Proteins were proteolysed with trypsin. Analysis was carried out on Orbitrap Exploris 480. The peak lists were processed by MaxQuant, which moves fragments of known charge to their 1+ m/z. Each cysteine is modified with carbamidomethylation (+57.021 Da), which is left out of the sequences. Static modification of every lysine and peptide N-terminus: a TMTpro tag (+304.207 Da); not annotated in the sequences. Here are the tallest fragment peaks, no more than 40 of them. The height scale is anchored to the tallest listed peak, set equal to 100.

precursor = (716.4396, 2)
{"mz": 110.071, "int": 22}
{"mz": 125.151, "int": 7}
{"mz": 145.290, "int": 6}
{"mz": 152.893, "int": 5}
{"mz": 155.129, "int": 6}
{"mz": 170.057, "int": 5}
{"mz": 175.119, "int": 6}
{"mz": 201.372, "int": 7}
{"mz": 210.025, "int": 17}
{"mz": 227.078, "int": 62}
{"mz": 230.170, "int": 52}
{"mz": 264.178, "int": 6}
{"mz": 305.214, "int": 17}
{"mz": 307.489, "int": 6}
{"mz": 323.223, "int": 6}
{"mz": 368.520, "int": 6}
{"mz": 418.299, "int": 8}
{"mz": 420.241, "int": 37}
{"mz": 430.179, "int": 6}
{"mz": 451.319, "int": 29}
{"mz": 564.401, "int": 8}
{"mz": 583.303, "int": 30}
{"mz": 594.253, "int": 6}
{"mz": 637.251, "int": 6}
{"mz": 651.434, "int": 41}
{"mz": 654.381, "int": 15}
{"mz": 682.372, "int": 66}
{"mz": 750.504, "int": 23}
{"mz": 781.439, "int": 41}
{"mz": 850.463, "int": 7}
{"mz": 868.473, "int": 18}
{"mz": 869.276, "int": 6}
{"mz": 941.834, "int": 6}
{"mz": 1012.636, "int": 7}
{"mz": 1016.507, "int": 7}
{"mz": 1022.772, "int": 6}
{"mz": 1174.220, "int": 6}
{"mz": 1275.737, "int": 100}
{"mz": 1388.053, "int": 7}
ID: DYVVSIK
Est. probability: 98%
Elemental formula: C54[13C]14H112N10[15N]4O18 | Mass error: +1.1 ppm | Share of listed intensity explained: 47% | Measured neutral mass: 1430.865 Da | Stretches of unproven order: none
Annotated peaks: 451.319 = y(1) | 564.401 = y(2) | 651.434 = y(3) | 750.504 = y(4) | 1012.636 = y(6) | 420.241 = b(1) | 583.303 = b(2) | 682.372 = b(3) | 781.439 = b(4) | 868.473 = b(5) | 850.463 = b(5)-H2O | 654.381 = a(3) | 305.214 = whole tag